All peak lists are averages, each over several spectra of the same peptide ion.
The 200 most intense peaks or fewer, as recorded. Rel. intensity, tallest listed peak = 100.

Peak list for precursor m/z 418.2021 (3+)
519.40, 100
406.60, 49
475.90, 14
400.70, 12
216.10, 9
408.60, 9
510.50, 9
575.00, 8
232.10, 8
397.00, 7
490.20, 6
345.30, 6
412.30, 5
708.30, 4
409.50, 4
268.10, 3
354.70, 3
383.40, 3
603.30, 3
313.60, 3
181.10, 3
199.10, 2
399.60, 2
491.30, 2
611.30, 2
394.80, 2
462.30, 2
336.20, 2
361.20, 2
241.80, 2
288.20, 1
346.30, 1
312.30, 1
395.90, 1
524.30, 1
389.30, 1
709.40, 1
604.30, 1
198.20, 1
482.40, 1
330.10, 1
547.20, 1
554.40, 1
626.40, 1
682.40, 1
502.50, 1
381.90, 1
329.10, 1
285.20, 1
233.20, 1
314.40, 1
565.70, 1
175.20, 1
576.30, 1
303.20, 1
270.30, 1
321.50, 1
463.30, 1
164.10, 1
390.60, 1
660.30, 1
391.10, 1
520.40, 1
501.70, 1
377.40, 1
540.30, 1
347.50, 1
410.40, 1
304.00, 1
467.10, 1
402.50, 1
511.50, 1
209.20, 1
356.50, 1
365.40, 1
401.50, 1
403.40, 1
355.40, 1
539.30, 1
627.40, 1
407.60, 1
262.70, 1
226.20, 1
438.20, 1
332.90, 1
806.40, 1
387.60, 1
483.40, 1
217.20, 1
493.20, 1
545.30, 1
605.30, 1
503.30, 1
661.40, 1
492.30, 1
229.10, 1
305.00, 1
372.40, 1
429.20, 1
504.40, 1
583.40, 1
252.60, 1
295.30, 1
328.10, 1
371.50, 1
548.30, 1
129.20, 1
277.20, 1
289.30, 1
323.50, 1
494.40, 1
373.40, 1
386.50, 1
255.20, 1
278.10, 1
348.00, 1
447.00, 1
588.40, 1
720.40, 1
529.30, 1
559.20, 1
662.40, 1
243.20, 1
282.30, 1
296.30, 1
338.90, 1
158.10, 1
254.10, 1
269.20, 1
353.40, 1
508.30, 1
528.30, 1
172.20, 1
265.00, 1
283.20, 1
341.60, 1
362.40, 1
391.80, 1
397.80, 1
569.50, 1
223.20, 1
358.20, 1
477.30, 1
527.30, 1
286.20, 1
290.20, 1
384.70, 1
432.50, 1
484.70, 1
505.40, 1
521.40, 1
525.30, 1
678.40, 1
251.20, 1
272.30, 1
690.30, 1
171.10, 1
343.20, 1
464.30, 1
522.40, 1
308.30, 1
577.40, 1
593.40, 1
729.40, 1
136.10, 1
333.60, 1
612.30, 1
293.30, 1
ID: SQSNKPSYEGR
Certainty: 99%
Mods: none; Theoretical neutral mass: 1251.5844 Da; Share of listed intensity explained: 45%; Bonds covered: 6 of 10; Organism: Rattus norvegicus; Order not shown by the fragments: S1-Q2, N4-K5, S7-Y8, G10-R11
Marked peaks:
181.10: y_3++
199.10: b_2-NH3+
216.10: b_2+
232.10: y_2+
354.70: y_6++
412.30: p-H2O+++
475.90: y_8++
510.50: y_9-H2O++
519.40: y_9++
611.30: y_5+
612.30: y_5+ isotope
708.30: y_6+
709.40: y_6+ isotope

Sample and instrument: The sample was sourced from Rattus norvegicus. Acquired with CID fragmentation. Fragment masses are of low resolution, good to about 0.5 m/z.